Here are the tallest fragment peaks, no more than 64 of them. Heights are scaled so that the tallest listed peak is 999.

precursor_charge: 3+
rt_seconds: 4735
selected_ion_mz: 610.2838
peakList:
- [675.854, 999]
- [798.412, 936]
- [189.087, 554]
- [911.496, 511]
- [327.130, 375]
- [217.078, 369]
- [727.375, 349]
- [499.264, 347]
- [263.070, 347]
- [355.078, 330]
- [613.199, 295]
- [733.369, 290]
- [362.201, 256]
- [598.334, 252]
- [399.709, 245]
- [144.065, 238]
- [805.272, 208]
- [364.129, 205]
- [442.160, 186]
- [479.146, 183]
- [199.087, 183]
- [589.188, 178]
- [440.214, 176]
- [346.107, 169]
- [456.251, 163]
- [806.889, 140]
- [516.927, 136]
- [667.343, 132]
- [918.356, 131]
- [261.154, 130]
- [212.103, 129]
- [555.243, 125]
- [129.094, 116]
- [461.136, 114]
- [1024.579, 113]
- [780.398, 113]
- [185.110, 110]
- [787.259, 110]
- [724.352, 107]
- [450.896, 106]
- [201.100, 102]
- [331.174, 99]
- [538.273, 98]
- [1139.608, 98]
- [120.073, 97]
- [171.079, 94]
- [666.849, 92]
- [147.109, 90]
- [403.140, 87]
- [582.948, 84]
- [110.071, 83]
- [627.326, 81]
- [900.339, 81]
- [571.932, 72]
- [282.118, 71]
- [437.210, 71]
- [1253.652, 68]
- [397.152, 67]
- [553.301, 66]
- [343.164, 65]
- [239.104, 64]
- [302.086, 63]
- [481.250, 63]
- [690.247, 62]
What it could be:
1) DTM[Oxidation]DPNDLLAEVHTNK, 99%
PTMs: oxidation on M3; Molecular formula: C75H121N21O30S; Theoretical neutral mass: 1827.8309 Da; Mass error: -0.7 ppm; Share of listed intensity explained: 73%; Backbone bonds with an ion: 13 of 15; Protein's organism: Heligmosomoides polygyrus; Neutral mass: 1827.830 Da; Order not fixed by the main ion series: D1-T2, N15-K16
Identified fragments: {"y12^2+": 675.854, "y7": 798.412, "a2": 189.087, "y8": 911.496, "internal-DPN": 327.130, "b2": 217.078, "y6": 727.375, "y4": 499.264, "internal-M[Oxidation]D": 263.070, "y13^2+": 733.369, "y3": 362.201, "y5": 598.334, "y7^2+": 399.709, "b7": 805.272, "internal-DPND": 442.160, "b4": 479.146, "internal-PNDL": 440.214, "b3-H2O": 346.107, "y8^2+": 456.251, "y14^2+": 806.889, "y12-NH3^2+": 667.343, "b8": 918.356, "y2": 261.154, "internal-PN": 212.103, "b4-H2O": 461.136, "y9": 1024.579, "y7-H2O": 780.398, "b7-H2O": 787.259, "y10": 1139.608, "y12-H2O^2+": 666.849, "immonium H": 110.071, "y11^2+": 627.326, "b8-H2O": 900.339, "y11": 1253.652, "internal-PNDLL": 553.301, "internal-NDL": 343.164, "y4-H2O": 481.250, "b6": 690.247}

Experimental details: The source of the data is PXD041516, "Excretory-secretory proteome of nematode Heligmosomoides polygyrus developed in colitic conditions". The sample was taken from Heligmosomoides polygyrus bakeri. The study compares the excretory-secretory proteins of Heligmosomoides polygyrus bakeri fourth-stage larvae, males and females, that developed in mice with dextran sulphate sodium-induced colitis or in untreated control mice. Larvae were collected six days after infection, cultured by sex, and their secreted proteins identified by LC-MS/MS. L4 larvae collected 6 days post infection, cultured in vitro by sex; excretory-secretory proteins trypsin digested; LC-MS/MS on LTQ Orbitrap Elite (HCD); Mascot search against NCBInr Nematoda. The protein sample was treated with trypsin for digestion. Run on LTQ Orbitrap Elite.